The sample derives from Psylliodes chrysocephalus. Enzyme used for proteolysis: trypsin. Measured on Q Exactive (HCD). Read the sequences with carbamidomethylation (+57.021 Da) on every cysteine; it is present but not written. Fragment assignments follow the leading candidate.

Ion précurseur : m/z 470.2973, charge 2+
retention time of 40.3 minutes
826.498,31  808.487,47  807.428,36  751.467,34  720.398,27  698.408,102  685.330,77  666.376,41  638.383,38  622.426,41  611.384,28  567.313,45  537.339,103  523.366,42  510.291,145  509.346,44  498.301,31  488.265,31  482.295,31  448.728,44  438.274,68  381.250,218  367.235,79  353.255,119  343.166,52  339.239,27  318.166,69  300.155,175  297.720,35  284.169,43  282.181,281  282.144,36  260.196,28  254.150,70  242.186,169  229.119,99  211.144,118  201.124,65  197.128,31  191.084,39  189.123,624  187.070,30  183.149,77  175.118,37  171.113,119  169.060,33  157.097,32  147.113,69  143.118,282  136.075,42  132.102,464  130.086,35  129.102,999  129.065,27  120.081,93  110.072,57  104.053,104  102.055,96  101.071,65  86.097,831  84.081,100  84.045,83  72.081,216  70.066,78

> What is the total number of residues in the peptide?
The peptide has 8 residues.

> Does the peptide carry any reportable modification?
Negative.

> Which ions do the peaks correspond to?
* 70.07 = immonium P
* 84.05 = immonium Q-NH3
* 84.08 = immonium K-NH3
* 86.10 = immonium L/I
* 101.07 = immonium Q
* 129.10 = y1-H2O
* 130.09 = y1-NH3
* 147.11 = y1
* 201.12 = a2
* 229.12 = b2
* 242.19 = y2-H2O
* 260.20 = y2
* 567.31 = b5
* 808.49 = y7-H2O
* 826.50 = y7

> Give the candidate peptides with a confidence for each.
IDPLQLLK (prob. 95%)

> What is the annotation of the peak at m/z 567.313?
m/z 567.313 corresponds to b5, i.e. the first 5 residues (IDPLQ), charge 1+.